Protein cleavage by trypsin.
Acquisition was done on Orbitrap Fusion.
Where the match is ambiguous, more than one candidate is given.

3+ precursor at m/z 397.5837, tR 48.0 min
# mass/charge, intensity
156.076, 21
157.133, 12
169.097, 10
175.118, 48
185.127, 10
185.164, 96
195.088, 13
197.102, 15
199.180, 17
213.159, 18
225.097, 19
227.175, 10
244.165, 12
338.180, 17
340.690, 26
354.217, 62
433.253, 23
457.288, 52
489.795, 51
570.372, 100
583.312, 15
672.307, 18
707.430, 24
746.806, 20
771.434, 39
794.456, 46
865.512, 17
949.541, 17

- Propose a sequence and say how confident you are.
  VLLASHLGRPK
Match confidence: 0.99

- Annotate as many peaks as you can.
  y5 = 570.37, a2 = 185.16, y6 2+ = 354.22, y4 = 457.29, y9 2+ = 489.80, y7 = 794.46, y6 = 707.43, y8 2+ = 433.25, int. SH = 225.10, b2 = 213.16, int. SHL = 338.18, int. LL-CO = 199.18, int. SH-CO = 197.10, y2 = 244.17, int. LA-CO = 157.13, int. LL = 227.18, int. LA = 185.13

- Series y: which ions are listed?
  y2, y4, y5, y6, y7, y8 and y9.

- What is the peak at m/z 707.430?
  Ion: y6. m/z: 707.430. Corresponds to the last 6 residues (HLGRPK), charge 1+.

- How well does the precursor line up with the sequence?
  The computed m/z is 397.5838; the error is therefore -0.2 ppm.

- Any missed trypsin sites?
  No.